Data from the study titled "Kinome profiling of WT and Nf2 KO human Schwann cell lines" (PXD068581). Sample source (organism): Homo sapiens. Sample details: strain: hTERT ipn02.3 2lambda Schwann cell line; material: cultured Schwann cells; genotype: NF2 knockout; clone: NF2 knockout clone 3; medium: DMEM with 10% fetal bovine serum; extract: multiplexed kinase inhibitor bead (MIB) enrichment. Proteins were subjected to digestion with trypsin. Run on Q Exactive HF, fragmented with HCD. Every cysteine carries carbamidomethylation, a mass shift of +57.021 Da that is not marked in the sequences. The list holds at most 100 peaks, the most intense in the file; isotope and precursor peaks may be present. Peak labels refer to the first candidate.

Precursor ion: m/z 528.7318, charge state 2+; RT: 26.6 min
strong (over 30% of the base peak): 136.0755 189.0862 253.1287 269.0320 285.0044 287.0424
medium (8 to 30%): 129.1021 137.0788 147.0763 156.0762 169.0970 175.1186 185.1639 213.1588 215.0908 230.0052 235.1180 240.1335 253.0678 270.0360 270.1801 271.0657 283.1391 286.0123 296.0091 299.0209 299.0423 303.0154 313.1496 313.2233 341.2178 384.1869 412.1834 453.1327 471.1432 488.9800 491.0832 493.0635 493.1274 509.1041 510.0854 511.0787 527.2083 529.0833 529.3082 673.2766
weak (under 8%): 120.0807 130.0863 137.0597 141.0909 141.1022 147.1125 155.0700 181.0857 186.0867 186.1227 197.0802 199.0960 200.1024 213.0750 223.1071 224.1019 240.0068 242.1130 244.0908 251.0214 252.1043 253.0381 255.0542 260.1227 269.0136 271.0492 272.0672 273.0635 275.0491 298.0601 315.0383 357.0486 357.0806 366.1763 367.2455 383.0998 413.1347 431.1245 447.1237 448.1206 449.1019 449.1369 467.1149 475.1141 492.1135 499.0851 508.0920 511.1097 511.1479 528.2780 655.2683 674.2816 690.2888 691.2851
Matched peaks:
y2 +GA 147.0763
y7 673.2766
b3 +GSP 242.1130
b4 +A 313.1496
b5 +A 384.1869
y3-H2O 244.0908
y7-H2O 655.2683
b3-H2O 224.1019
b5-H2O 366.1763
y7 iso1 674.2816
Proposed sequence: GSPAAPGQEDGA (confidence 0.90)
Modified residues: none
Elemental formula: C42H65N13O19
Precursor mass error: -2.8 ppm
Explained intensity: 8%
Bonds covered: 4 of 11
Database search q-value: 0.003
Protein match: Tyrosine-protein kinase receptor UFO (AXL, P30530)
Residues: 883-894
Species: Homo sapiens
Observed mass: 1055.449 Da
Order taken from the database: G1-P3, P6-D10, G11-A12